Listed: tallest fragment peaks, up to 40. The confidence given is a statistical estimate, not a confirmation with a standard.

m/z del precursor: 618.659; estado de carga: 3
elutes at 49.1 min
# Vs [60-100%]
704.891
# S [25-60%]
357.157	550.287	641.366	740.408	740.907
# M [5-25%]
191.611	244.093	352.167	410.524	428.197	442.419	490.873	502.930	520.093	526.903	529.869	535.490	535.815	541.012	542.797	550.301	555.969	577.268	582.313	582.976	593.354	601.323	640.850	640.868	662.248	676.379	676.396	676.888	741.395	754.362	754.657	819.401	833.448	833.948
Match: TSWAGAPVH(cam)LGQGQFLK
Confidence in the match: 0.35
What each peak is: 704.891 [y13++], 740.907 [y14++ 13C], 740.408 [y14++], 357.157 [b3-H2O], 555.969 [y15+++], 676.379 [y12++], 833.948 [y15++ 13C], 833.448 [y15++], 542.797 [y9++], 428.197 [b4-H2O]

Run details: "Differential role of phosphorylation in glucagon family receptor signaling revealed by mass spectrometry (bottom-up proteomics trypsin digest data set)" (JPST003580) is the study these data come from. Species sampled: Homo sapiens. Sample conditions: strain: FreeStyle 293-F; material: cells; treatment: vehicle (DMSO); time: 10 min. The protease here was trypsin.